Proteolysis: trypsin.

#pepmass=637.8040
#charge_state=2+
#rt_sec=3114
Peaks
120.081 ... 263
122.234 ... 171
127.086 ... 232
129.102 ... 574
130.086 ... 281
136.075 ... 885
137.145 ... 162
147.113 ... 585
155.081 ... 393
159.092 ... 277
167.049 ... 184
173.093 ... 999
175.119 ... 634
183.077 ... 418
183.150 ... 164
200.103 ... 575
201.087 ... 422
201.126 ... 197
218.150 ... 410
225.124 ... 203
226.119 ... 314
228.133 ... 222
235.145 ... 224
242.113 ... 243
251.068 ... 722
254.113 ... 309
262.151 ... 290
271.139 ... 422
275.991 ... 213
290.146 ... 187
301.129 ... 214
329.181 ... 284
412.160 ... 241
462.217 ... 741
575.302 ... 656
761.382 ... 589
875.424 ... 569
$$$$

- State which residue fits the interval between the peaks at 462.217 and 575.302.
  Between the peaks lies a gap of 113.085, matching leucine or isoleucine (L/I), for which the residue mass is 113.084.

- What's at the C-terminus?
  It is lysine (K).

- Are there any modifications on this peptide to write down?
  No modification to report.

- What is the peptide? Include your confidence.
  1. EAAQNWLDEAK [confident]

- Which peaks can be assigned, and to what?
  147.113: y1
218.150: y2
462.217: y4
575.302: y5
761.382: y6
875.424: y7
201.087: b2
129.102: y1-H2O
130.086: y1-NH3
201.126: y2-NH3
329.181: y3-H2O
183.077: b2-H2O
254.113: b3-H2O
173.093: a2
200.103: int(AQ)
271.139: int(AAQ)
301.129: int(NW)
159.092: imm(W)

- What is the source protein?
  Importin N-terminal domain-containing protein (PTSG_11556, F2TVP9, Salpingoeca rosetta), residues 20 to 30.

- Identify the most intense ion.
  Ion: a2. m/z: 173.093. Corresponds to the first 2 residues (EA), charge 1+, minus CO.

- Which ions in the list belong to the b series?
  b2.